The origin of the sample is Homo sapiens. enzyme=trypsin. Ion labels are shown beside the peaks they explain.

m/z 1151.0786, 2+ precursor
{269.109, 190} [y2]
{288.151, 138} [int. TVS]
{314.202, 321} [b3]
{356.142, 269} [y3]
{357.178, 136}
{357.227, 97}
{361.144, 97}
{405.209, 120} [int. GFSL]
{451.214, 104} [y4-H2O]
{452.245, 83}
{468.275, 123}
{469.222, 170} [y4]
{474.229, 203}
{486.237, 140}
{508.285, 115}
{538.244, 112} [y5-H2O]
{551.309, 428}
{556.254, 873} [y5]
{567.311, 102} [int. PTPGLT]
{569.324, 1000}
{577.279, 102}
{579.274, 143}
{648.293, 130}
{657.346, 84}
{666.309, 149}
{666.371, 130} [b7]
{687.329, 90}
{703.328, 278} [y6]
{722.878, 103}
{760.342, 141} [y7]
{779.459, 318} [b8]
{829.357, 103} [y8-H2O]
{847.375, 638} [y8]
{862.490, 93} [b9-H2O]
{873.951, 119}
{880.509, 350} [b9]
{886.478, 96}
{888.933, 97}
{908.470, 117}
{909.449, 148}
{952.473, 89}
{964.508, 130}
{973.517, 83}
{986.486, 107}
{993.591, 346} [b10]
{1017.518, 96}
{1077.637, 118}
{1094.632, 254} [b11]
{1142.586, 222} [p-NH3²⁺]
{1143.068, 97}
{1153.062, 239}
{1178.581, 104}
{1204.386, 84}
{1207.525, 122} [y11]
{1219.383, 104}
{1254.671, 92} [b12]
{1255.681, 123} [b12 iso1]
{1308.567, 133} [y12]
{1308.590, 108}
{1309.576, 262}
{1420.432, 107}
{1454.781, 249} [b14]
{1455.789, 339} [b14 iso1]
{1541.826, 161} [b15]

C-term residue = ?
Tyrosine [Y].

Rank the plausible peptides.
- LVTPTPGLTLTC(cam)TVSGFSLSSY	90%
- LVTPTGPLTLTC(cam)TVSGFSLSSY	5%
These differ by one swap of neighbours.

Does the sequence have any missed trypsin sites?
None were missed.

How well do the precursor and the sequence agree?
A theoretical m/z of 1151.0878 puts the error at -8.0 ppm.

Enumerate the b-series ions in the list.
b3, b7, b8, b9, b10, b11, b12, b14 and b15.